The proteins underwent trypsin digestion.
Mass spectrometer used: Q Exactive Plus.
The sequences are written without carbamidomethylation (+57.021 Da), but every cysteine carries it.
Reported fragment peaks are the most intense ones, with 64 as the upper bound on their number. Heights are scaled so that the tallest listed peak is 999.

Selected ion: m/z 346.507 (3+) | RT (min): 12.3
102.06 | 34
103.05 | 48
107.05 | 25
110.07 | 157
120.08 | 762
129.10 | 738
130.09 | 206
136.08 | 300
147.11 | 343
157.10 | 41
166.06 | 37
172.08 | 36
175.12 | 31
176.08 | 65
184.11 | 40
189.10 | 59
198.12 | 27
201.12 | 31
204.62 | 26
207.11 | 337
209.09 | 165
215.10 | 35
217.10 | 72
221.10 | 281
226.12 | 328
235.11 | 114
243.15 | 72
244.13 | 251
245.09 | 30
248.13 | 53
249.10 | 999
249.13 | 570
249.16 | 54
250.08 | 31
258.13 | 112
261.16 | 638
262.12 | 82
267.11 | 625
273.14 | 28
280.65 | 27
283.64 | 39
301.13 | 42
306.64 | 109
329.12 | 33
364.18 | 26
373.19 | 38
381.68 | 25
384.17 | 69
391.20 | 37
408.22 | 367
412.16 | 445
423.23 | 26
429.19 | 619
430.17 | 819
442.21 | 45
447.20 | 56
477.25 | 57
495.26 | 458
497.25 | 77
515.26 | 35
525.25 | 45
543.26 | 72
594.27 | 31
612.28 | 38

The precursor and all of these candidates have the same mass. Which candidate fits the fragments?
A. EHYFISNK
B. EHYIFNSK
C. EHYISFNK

C; EHYISFNK. Matched b and y ions per candidate: 4 for A, 6 for B and 9 for C.

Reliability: 99%
Peaks accounted for:
- 249.10: b2-H2O
- 430.17: b3
- 120.08: imm F
- 129.10: y1-H2O
- 261.16: y2
- 267.11: b2
- 495.26: y4
- 412.16: b3-H2O
- 408.22: y3
- 147.11: y1
- 207.11: int(SF-CO)
- 136.08: imm Y
- 244.13: y2-NH3
- 130.09: y1-NH3
- 110.07: imm H
- 235.11: int(SF)
- 306.64: b5-H2O²⁺
- 262.12: int(FN)
- 217.10: int(SF-H2O)
- 543.26: b4
- 243.15: y2-H2O
- 477.25: y4-H2O
- 248.13: y4²⁺
- 525.25: b4-H2O
- 301.13: int(HY)
- 612.28: b5-H2O
- 391.20: y3-NH3
- 515.26: a4
- 102.06: a1
- 201.12: int(IS)
- 273.14: int(HY-CO)
- 204.62: y3²⁺
- 364.18: int(YIS)